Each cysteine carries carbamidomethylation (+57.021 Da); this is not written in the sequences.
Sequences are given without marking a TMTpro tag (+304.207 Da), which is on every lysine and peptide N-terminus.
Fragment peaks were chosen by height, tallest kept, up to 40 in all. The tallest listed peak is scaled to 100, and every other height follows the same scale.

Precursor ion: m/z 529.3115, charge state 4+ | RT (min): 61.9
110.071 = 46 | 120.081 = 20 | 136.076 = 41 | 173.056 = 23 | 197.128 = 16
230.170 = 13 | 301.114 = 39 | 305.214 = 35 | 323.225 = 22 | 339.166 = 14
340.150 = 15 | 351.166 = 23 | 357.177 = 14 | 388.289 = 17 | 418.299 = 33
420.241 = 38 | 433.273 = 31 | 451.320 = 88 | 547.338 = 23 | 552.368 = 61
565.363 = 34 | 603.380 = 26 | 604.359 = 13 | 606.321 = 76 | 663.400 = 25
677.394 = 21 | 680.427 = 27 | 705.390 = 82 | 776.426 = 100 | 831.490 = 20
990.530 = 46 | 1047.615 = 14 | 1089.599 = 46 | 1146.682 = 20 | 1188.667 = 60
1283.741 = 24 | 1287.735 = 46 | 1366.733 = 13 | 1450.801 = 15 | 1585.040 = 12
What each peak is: none made
Best candidate: unassigned
Neutral mass: 2113.217 Da

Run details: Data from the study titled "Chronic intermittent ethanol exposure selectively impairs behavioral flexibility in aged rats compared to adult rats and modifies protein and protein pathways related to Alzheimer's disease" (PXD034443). Species of origin: Rattus norvegicus. Experimental condition: material: hippocampus; time: aged (70 weeks old at start); tmt mix: ethanol gavage and water gavage rats; fraction: 10. For digestion, trypsin was used. MS instrument: Q Exactive HF.